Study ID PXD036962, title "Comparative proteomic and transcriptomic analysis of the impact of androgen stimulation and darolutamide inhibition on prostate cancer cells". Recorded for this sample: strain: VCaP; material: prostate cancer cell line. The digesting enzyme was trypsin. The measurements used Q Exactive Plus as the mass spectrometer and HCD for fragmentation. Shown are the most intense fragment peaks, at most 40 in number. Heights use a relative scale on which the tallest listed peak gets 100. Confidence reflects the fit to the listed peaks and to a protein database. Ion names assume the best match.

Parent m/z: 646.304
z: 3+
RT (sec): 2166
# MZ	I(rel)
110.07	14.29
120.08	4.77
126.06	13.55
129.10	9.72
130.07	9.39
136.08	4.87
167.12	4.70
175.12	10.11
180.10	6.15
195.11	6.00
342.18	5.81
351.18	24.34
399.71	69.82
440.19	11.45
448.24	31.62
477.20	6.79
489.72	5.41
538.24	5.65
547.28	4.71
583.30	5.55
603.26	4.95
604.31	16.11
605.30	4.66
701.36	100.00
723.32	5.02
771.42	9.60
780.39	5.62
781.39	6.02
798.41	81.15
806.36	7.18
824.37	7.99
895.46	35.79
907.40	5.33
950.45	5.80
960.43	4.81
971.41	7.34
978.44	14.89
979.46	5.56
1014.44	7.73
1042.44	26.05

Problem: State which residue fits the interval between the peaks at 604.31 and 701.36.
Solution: Observed difference: 97.05. Matching residue: proline (P). Residue mass: 97.05.

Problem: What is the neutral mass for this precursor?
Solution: The calculation (m/z − 1.00728) × 3 returns 1935.890 Da.

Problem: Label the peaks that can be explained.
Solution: imm(H) = 110.07, internal PP-CO = 167.12, y1 = 175.12, internal PP = 195.11, y3-NH3 = 342.18, y7++ = 351.18, y8++ = 399.71, b5 = 440.19, y9++ = 448.24, b9-H2O++ = 477.20, y5 = 547.28, y6 = 604.31, y7 = 701.36, b7 = 723.32, y8-H2O = 780.39, y8-NH3 = 781.39, y8 = 798.41, b8-H2O = 806.36, b8 = 824.37, y9 = 895.46, b9-CH4SO = 907.40, b9 = 971.41, b10-CH4SO = 978.44, a10 = 1014.44, b10 = 1042.44

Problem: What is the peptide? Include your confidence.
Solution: GTGSHPWTM(ox)APPPGSTPSR 99%

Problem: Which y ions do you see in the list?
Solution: y1, y5, y6, y7, y8 and y9.

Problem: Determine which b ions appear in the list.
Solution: b5, b7, b8, b9 and b10.